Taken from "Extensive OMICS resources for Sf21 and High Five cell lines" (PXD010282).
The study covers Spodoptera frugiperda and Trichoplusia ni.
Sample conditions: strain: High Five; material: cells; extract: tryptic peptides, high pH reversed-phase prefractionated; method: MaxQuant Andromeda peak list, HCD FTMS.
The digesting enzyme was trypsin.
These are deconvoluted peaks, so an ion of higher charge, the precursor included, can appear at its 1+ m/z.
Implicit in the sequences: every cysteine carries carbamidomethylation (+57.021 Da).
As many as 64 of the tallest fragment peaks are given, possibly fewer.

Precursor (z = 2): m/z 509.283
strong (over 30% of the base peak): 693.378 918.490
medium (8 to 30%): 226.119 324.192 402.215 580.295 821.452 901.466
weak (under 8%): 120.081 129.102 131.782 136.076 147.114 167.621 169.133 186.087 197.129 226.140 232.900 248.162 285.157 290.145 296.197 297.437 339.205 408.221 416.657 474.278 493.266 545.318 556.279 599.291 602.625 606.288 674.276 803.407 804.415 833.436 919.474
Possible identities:
#1 VPQISSSATK	confident, 99%
PTMs: none
Molecular formula: C43H76N12O16
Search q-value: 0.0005
Species: Trichoplusia ni
Peak identities: 129.102 (y1-H2O), 147.114 (y1), 169.133 (a2), 197.129 (b2), 226.119 (int(PQ)), 248.162 (y2), 339.205 (int(PQI)), 402.215 (y8-H2O²⁺), 493.266 (y5), 580.295 (y6), 693.378 (y7), 804.415 (y8-NH3), 821.452 (y8), 901.466 (y9-NH3), 918.490 (y9)